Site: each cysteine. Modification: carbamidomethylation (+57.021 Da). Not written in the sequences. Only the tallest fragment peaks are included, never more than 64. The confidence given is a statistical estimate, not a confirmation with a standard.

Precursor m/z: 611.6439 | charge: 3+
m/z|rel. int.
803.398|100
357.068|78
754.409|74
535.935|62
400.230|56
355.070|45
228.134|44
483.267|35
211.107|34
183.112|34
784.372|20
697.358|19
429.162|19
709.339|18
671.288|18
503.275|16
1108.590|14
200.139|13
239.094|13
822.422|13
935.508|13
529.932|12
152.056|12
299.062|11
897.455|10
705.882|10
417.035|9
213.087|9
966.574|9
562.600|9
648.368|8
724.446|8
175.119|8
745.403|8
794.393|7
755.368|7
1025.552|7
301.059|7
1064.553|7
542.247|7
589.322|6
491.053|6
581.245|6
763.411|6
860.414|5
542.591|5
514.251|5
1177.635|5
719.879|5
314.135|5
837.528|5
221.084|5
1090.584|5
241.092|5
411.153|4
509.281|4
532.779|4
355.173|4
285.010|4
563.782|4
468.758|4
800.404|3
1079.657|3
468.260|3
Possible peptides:
1. LNPDTDLELIKT(ph)PQR | 99%
Monoisotopic mass: 1831.9081 Da
Mass error: +1.0 ppm
Measured neutral mass: 1831.910 Da
Order not fixed by the main ion series: P3-D4, T5-D6, P13-Q14
Fragment assignments: 803.398 [y13^2+]; 754.409 [y13-H3PO4^2+]; 535.935 [y13^3+]; 400.230 [y3]; 228.134 [b2]; 483.267 [y4-H3PO4]; 211.107 [b2-NH3]; 697.358 [y11^2+]; 429.162 [PDTD internal]; 709.339 [y5]; 671.288 [PDTDLE internal]; 200.139 [a2]; 822.422 [y6]; 935.508 [y7]; 705.882 [y12-H3PO4^2+]; 213.087 [PD internal]; 966.574 [y8-H3PO4]; 648.368 [y11-H3PO4^2+]; 724.446 [y6-H3PO4]; 175.119 [y1]; 794.393 [y13-H2O^2+]; 1064.553 [y8]; 542.247 [PDTDL internal]; 589.322 [y9^2+]; 581.245 [y4]; 860.414 [y14^2+]; 1177.635 [y9]; 314.135 [PDT internal]; 837.528 [y7-H3PO4]; 532.779 [y8^2+]; 355.173 [y5^2+]; 468.758 [y7^2+ isotope]; 1079.657 [y9-H3PO4]; 468.260 [y7^2+]

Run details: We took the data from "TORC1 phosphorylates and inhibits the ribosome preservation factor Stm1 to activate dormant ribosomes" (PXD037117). Species listed for the study: Saccharomyces cerevisiae and Homo sapiens. Recorded for this sample: extract: phosphopeptides (Fe(III)-IMAC enrichment). The mass spectrometer was Orbitrap Fusion Lumos.